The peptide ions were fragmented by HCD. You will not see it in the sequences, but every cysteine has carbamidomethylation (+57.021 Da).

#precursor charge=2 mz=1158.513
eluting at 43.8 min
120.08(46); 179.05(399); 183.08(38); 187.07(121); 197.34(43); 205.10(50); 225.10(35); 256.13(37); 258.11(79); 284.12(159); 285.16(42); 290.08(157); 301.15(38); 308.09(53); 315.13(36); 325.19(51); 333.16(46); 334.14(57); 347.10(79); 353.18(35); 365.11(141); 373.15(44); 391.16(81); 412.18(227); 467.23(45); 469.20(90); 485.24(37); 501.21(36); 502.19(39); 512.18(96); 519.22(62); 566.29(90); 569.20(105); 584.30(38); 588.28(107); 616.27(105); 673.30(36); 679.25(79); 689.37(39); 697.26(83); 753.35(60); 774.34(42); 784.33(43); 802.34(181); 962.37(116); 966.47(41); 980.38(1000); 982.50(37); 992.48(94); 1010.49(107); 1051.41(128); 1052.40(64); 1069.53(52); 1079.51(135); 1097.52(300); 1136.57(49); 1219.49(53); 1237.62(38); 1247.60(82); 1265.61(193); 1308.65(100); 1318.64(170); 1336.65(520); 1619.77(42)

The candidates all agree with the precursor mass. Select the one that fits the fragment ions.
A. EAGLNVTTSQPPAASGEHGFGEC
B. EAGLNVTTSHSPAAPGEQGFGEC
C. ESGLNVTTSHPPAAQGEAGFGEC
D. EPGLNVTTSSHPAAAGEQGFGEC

The answer is B. Matched ions (b and y): 8 for A, 16 for B, 5 for C and 8 for D.

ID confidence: 99%
Peak labels: 120.08 is imm F; 179.05 is y1+; 183.08 is b2-H2O+; 187.07 is internal GE; 205.10 is internal GF; 225.10 is internal SH; 256.13 is internal SPA; 258.11 is b3+; 284.12 is internal PGE; 285.16 is internal GLN; 290.08 is y2-H2O+; 308.09 is y2+; 315.13 is internal GEQ; 333.16 is internal QGF; 334.14 is internal FGE; 347.10 is y3-H2O+; 353.18 is b4-H2O+; 365.11 is y3+; 391.16 is internal GFGE; 412.18 is internal PGEQ; 467.23 is b5-H2O+; 469.20 is internal PGEQG; 485.24 is b5+; 512.18 is y4+; 566.29 is b6-H2O+; 569.20 is y5+; 584.30 is b6+; 616.27 is internal PGEQGF; 679.25 is y6-H2O+; 697.26 is y6+; 962.37 is y9-H2O+; 980.38 is y9+; 982.50 is a10+; 992.48 is b10-H2O+; 1010.49 is b10+; 1051.41 is y10+; 1069.53 is a11+; 1079.51 is b11-H2O+; 1097.52 is b11+; 1237.62 is a13+; 1247.60 is b13-H2O+; 1265.61 is b13+; 1308.65 is a14+; 1318.64 is b14-H2O+; 1336.65 is b14+; 1619.77 is b17+